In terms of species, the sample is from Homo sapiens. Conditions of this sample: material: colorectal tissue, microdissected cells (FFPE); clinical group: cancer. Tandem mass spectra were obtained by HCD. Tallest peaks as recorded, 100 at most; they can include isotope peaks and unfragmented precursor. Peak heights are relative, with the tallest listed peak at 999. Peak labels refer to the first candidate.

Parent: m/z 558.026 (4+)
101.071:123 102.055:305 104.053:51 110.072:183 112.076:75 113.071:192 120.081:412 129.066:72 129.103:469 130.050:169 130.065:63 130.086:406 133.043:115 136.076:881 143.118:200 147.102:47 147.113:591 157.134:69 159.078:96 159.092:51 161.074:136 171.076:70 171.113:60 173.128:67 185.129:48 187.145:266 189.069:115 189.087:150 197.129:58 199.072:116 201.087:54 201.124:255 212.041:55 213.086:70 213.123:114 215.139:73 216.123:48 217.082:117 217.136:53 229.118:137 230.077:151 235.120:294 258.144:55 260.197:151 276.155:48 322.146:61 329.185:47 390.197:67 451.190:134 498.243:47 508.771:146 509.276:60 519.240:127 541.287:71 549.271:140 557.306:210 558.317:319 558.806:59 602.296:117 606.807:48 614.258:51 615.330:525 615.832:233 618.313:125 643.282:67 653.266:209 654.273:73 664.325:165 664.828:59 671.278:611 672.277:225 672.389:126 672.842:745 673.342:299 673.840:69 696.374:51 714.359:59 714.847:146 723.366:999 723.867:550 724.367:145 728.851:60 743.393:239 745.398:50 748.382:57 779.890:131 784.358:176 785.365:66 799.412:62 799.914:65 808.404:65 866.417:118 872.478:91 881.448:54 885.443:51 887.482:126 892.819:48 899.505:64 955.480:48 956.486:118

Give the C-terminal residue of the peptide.
Lysine [K].

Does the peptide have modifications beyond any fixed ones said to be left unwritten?
None.

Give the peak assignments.
102.06 [imm(E)] | 110.07 [imm(H)] | 129.10 [y1-H2O] | 130.07 [y2-NH3²⁺] | 130.09 [y1-NH3] | 136.08 [imm(Y)] | 143.12 [int(GL-CO)] | 147.11 [y1] | 171.11 [int(GL)] | 187.15 [int(LT-CO)] | 189.09 [int(SE-CO)] | 197.13 [int(LT-H2O)] | 199.07 [int(SE-H2O)] | 201.12 [int(VE-CO)] | 215.14 [int(LT)] | 217.08 [int(SE)] | 229.12 [int(VE)] | 230.08 [int(DN)] | 235.12 [b2] | 258.14 [y2-H2O] | 276.16 [y2] | 322.15 [b3] | 390.20 [y3] | 451.19 [b4] | 508.77 [y8²⁺] | 509.28 [y8²⁺ isotope] | 519.24 [y4] | 606.81 [y10-NH3²⁺] | 614.26 [b5] | 615.33 [y10²⁺] | 615.83 [y10²⁺ isotope] | 618.31 [y5] | 643.28 [a6] | 653.27 [b6-H2O] | 654.27 [b6-H2O isotope] | 664.33 [y11-NH3²⁺] | 664.83 [y11-NH3²⁺ isotope] | 671.28 [b6] | 672.28 [b6 isotope] | 672.84 [y11²⁺] | 673.34 [y11²⁺ isotope] | 673.84 [y11²⁺ 2nd isotope] | 714.36 [y6-NH3] | 714.85 [y12-NH3²⁺] | 723.37 [y12²⁺] | 723.87 [y12²⁺ isotope] | 724.37 [y12²⁺ 2nd isotope] | 779.89 [y13²⁺] | 784.36 [b7] | 785.37 [b7 isotope] | 799.41 [y14-H2O²⁺] | 799.91 [y14-H2O²⁺ isotope] | 808.40 [y14²⁺] | 881.45 [y15-NH3²⁺] | 887.48 [y7]

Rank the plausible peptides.
  PHSEYGLTDNVERIVENEK [very high, 99%]

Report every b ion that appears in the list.
b2, b3, b4, b5, b6 and b7.

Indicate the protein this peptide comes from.
Protein dpy-30 homolog (DPY30, Q9C005), residues 17 to 35.

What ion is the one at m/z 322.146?
That peak, m/z 322.146, is b3: the first 3 residues (PHS), charge 1+.